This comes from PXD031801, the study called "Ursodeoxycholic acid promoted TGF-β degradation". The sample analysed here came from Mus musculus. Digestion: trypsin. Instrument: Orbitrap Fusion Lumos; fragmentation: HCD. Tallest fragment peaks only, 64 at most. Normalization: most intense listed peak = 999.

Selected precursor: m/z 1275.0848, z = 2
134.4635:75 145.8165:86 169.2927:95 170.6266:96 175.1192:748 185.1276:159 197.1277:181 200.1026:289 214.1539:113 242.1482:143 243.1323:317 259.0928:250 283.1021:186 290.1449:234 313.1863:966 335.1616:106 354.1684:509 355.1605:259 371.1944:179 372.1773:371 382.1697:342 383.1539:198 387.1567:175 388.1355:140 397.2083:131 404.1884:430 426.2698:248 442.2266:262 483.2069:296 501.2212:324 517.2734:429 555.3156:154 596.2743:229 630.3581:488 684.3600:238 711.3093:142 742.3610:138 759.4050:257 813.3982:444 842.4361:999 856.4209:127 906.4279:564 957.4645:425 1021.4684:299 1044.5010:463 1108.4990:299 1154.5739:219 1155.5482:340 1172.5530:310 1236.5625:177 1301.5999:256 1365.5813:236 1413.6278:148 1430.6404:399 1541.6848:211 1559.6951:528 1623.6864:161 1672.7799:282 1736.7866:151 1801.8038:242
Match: IAQLEEELEEEQSN(deam)M(ox)ELLNDR
Confidence: 0.99
Modifications: deamidation on N14 and oxidation on M15
Molecular formula: C104H169N27O45S
Matched intensity: 74%
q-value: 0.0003
From protein: Myosin-10 (Myh10, Q61879)
Location: 1738-1758
Organism: Mus musculus
Fragment annotation:
175.12  y1
290.14  y2
404.19  y3
517.27  y4
630.36  y5
759.41  y6
906.43  y7
1021.47  y8
1108.50  y9
1236.56  y10
1365.58  y11
1623.69  y13
1736.79  y14
185.13  b2
313.19  b3
426.27  b4
555.32  b5
684.36  b6
813.40  b7
387.16  y3-NH3
742.36  y6-NH3
842.44  y7-CH4SO
957.46  y8-CH4SO
1044.50  y9-CH4SO
1172.55  y10-CH4SO
1301.60  y11-CH4SO
1430.64  y12-CH4SO
1801.80  y15-CH4SO
200.10  internal AQ
214.15  internal QL-CO
242.15  internal QL
243.13  internal LE
259.09  internal EE
354.17  internal LEE-H2O
371.19  internal QLE
372.18  internal LEE
388.14  internal EEE
501.22  internal LEEE